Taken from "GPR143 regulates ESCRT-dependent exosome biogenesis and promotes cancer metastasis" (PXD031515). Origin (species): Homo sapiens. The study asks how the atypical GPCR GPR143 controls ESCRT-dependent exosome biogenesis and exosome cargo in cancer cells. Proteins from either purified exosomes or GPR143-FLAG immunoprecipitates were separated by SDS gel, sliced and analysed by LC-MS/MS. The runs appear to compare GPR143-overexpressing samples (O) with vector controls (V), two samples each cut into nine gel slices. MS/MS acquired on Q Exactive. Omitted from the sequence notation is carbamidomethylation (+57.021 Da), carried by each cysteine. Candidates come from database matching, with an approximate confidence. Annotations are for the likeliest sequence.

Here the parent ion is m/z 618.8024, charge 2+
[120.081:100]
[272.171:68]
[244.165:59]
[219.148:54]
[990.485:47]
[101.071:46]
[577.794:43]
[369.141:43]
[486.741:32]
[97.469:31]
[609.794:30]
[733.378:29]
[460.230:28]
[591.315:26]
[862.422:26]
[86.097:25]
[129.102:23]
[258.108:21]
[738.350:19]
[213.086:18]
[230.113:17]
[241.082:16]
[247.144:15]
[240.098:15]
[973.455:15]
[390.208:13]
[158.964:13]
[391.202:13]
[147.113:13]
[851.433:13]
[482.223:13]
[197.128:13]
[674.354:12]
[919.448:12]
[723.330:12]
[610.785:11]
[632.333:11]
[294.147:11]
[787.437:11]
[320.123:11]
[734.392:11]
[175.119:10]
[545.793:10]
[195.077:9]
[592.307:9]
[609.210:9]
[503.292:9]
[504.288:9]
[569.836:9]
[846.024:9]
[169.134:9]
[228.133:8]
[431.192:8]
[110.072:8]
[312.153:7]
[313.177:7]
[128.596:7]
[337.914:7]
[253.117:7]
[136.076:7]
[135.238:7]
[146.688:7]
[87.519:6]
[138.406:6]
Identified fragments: 147.113 (y1 +K), 244.165 (y2 +P), 391.202 (y3 +M[Oxidation]), 504.288 (y4 +L), 591.315 (y5 +S), 738.350 (y6 +M[Oxidation]), 851.433 (y7 +L), 258.108 (b2 +QE), 129.102 (y1-18), 674.354 (y6-64), 787.437 (y7-64), 240.098 (b2-18), 241.082 (b2-17), 369.141 (b3-17), 482.223 (b4-17), 101.071 (a1), 230.113 (a2), 609.794 (precursor-18^2), 86.097 (L/I immonium)
Peptide matches:
- QEQLM[Oxidation]SLM[Oxidation]PK	very high
Modifications: oxidation on M5 and oxidation on M8
Mass error: +1.0 ppm
Explained intensity: 35%
Bond coverage: 8 of 9
Protein's organism: Homo sapiens
Measured neutral mass: 1235.590 Da